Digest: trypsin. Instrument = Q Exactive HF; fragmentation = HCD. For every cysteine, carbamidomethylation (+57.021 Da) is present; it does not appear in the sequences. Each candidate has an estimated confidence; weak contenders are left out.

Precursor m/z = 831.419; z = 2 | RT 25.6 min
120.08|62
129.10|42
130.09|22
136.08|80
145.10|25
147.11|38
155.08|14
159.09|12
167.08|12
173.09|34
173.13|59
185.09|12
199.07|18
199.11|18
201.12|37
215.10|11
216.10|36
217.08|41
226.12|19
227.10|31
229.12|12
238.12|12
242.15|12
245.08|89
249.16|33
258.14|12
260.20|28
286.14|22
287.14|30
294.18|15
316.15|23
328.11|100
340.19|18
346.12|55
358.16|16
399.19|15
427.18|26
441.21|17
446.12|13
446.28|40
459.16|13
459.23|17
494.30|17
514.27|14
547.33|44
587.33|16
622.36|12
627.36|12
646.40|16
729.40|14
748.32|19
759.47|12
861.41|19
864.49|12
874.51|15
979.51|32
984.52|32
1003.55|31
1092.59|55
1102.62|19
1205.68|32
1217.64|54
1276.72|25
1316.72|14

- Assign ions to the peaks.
  y1-H2O (129.10) | y1-NH3 (130.09) | y1 (147.11) | immonium W (159.09) | a2 (217.08) | b2 (245.08) | y2 (260.20) | int(TVD) (316.15) | b3-H2O (328.11) | b3 (346.12) | int(EDI) (358.16) | b4-H2O (427.18) | y3 (446.28) | y4 (547.33) | y5 (646.40) | y6 (759.47) | y7 (874.51) | y8 (1003.55) | y9 (1102.62) | y10 (1217.64) | y11 (1316.72)

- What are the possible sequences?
  N(+0.98)ETVDVEDIVTWLK, near certain

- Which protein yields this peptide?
  Zinc finger CCHC domain-containing protein 3 (ZCCHC3, Q9NUD5), residues 261 to 274.